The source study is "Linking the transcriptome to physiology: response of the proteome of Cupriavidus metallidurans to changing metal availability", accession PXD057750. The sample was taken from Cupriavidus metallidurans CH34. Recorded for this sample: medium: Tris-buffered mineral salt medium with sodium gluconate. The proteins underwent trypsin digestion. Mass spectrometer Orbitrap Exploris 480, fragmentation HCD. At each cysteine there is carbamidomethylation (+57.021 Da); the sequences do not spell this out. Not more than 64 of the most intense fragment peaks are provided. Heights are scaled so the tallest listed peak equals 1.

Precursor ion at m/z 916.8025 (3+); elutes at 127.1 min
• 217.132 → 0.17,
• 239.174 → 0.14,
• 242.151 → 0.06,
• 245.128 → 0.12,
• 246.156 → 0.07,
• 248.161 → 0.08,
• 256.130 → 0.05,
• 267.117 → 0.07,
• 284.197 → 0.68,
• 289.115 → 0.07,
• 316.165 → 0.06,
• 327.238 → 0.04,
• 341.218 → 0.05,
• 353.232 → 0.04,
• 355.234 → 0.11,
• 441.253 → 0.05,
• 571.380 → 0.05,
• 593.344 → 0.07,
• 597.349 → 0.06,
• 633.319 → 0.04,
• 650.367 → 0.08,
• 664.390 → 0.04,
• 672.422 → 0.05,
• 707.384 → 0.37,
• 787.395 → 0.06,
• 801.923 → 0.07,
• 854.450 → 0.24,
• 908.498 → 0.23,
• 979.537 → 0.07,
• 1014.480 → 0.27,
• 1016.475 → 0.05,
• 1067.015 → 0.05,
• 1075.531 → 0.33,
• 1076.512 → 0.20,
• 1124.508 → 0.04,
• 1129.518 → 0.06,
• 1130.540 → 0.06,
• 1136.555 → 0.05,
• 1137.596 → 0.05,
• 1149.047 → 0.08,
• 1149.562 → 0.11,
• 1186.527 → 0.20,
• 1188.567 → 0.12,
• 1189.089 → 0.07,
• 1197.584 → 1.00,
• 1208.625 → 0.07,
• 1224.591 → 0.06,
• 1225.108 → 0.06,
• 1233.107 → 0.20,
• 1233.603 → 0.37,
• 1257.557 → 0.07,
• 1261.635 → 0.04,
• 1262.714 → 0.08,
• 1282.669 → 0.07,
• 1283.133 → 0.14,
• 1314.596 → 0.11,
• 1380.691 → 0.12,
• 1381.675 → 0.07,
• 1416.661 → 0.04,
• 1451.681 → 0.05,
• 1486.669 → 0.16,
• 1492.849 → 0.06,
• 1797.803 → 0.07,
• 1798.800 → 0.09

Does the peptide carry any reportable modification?
Negative.

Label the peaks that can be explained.
y2 246.156 | y5 593.344 | y6 650.367 | y7 707.384 | y8 854.450 | y9 1014.480 | y10 1129.518 | y11 1186.527 | y12 1257.557 | y13 1314.596 | y15 1486.669 | y18 1797.803 | y21^2 1075.531 | y22^2 1149.047 | y23^2 1197.584 | y24^2 1233.107 | b3 284.197 | b4 355.234 | b12 1262.714 | y21-NH3^2 1067.015 | y23-H2O^2 1188.567 | y23-NH3^2 1189.089 | y24-NH3^2 1224.591 | b17-NH3^2 801.923 | a4 327.238 | PF-CO internal 217.132 | PF internal 245.128 | APF internal 316.165 | PVR internal 353.232 | PFPV internal 441.253 | PFPVR internal 597.349 | y24^2 isotope 1233.603 | y18 isotope 1798.800

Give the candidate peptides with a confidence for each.
#1 ALVAPFPVRPVDATGAGDCFGGSFIAR	99%

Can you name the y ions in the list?
y2, y5, y6, y7, y8, y9, y10, y11, y12, y13, y15, y18, y21, y22, y23 and y24.